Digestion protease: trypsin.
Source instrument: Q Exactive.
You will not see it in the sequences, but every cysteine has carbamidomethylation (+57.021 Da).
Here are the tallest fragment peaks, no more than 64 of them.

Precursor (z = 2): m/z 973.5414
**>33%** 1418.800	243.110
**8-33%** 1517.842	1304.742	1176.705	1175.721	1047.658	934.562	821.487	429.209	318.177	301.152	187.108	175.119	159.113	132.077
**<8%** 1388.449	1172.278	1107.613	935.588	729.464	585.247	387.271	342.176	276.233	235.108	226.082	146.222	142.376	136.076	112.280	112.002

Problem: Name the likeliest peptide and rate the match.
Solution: SVNQVNEQIISAYILVR [99%]

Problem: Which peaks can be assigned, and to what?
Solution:
* 136.076 = imm Y
* 159.113 = a2
* 175.119 = y1
* 187.108 = b2
* 235.108 = AY internal
* 243.110 = NQ internal
* 301.152 = b3
* 342.176 = VNQ internal
* 387.271 = y3
* 429.209 = b4
* 821.487 = y7
* 934.562 = y8
* 1047.658 = y9
* 1175.721 = y10
* 1304.742 = y11
* 1418.800 = y12

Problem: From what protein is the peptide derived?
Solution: Transcription elongation factor GreA (greA, S5ZYJ4, Treponema pedis), residues 488 to 504.

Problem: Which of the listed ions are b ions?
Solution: b2, b3 and b4.